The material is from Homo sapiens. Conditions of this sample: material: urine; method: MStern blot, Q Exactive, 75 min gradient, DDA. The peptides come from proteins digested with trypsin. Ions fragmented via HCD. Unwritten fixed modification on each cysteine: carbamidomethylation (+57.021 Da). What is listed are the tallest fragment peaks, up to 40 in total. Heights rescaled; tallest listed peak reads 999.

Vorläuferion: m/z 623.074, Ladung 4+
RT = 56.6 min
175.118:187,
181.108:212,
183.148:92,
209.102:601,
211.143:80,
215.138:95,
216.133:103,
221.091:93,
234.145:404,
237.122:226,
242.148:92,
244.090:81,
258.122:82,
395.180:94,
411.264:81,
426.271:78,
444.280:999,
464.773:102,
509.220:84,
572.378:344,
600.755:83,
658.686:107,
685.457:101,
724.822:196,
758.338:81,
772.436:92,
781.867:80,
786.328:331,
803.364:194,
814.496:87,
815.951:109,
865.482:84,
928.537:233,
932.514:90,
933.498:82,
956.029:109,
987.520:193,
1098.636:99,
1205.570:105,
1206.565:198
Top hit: HAWNNYKGYAWGLNELKPISK (0.99)
Modifications: none
Formula: C117H169N31O30
Calculated monoisotopic mass: 2488.2652 Da
Protein's organism: Homo sapiens
Ions assigned:
175.118:187 (n/a),
181.108:212 (a2),
183.148:92 (internal PI-CO),
209.102:601 (b2),
211.143:80 (internal PI),
215.138:95 (n/a),
216.133:103 (y2-H2O),
221.091:93 (internal GY),
234.145:404 (y2),
237.122:226 (n/a),
242.148:92 (n/a),
244.090:81 (internal NE),
258.122:82 (internal AW),
395.180:94 (b3),
411.264:81 (n/a),
426.271:78 (y4-H2O),
444.280:999 (y4),
464.773:102 (y8++),
509.220:84 (b4),
572.378:344 (y5),
600.755:83 (n/a),
658.686:107 (n/a),
685.457:101 (y6),
724.822:196 (b12++),
758.338:81 (n/a),
772.436:92 (n/a),
781.867:80 (n/a),
786.328:331 (b6),
803.364:194 (n/a),
814.496:87 (y7),
815.951:109 (n/a),
865.482:84 (n/a),
928.537:233 (y8),
932.514:90 (n/a),
933.498:82 (n/a),
956.029:109 (n/a),
987.520:193 (n/a),
1098.636:99 (y10),
1205.570:105 (n/a),
1206.565:198 (n/a)